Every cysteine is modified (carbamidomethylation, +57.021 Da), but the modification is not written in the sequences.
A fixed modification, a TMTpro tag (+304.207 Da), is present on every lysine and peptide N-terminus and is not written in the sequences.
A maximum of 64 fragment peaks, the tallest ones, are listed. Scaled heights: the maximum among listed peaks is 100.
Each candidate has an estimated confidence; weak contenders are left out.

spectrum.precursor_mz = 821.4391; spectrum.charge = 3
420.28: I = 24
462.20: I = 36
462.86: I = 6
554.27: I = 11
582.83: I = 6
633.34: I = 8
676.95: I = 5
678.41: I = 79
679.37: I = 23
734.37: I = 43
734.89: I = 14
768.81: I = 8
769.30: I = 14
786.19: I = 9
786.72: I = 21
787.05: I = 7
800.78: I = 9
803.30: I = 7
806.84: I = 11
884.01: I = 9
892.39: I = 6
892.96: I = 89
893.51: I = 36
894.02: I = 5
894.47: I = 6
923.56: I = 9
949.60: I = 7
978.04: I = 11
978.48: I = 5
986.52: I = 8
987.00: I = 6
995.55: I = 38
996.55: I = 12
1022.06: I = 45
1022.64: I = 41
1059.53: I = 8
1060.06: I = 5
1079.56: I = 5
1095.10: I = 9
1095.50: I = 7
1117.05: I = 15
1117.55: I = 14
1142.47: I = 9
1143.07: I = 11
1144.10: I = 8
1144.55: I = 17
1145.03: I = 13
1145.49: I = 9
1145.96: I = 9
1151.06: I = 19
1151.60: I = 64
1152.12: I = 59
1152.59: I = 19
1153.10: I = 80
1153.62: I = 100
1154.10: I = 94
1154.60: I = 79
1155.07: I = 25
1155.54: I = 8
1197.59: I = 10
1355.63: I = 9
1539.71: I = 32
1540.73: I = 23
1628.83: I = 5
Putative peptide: DAKPSGTSDTTDLGYAVR - 0.99
Mods: only the fixed ones | Molecular formula: C93[13C]14H174N24[15N]4O37 | Calculated mass: 2461.2946 Da | Share of listed intensity explained: 39% | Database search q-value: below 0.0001 | From protein: TldD family protein, Actinobacterial subgroup (KY5_1721, A0A291Q4W2) | Residues: 49-66 | Taxon: Streptomyces formicae | Residues whose order the peaks leave open: P4-S5, T10-D12, G14-Y15
Ions assigned: b1 (420.28), b3++ (462.20), b5++ (554.27), b6++ (582.83), b7++ (633.34), b8++ (676.95), y6 (678.41), y6 isotope (679.37), b9++ (734.37), b12-H2O++ (884.01), b12++ (892.96), b3 (923.56), b13++ (949.60), y16++ (986.52), y9 (995.55), y9 isotope (996.55), y17++ (1022.06), b15++ (1059.53), b16++ (1095.10), b17++ (1144.55), y11 (1197.59), y13 (1355.63), y15 (1539.71), y15 isotope (1540.73)

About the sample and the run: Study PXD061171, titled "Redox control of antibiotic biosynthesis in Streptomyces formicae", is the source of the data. Organism(s): Streptomyces formicae. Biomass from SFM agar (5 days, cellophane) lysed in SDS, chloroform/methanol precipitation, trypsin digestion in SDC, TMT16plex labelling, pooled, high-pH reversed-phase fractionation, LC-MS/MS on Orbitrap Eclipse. Conditions of this sample: material: whole-cell biomass; medium: SFM agar; time: 5 days growth. The protein sample was treated with trypsin for digestion. Setup: Orbitrap Eclipse, CID. Fragment m/z values are accurate only to about 0.5.